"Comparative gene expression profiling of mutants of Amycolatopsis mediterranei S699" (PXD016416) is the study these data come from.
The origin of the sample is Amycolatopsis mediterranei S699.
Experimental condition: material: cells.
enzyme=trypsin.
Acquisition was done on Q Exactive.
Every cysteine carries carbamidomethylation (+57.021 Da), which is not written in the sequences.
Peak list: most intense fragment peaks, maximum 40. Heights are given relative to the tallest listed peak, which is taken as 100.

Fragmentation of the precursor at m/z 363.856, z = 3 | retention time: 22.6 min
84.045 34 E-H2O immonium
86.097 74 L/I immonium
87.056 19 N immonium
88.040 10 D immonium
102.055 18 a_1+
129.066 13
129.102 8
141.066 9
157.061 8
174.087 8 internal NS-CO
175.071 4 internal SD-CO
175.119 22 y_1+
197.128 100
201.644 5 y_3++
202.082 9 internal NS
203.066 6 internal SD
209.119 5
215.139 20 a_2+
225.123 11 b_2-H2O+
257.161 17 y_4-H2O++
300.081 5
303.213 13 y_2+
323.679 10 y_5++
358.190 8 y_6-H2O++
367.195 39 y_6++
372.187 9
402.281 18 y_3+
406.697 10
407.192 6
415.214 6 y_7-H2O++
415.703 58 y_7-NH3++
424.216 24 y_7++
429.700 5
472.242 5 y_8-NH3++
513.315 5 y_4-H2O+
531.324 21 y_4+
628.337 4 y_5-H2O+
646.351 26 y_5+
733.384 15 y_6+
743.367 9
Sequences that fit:
#1 ELNSDEVKR | 0.99
Modifications: none | Molecular formula: C44H76N14O18 | Monoisotopic mass: 1088.5462 Da | Cleavages seen: 7 of 8 | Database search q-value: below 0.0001 | Source protein: Sulfurtransferase (RAM_46225, A0A9R0P7P1) | Position in protein: 122-130 | Neutral mass: 1088.546 Da | Order taken from the database: E1-L2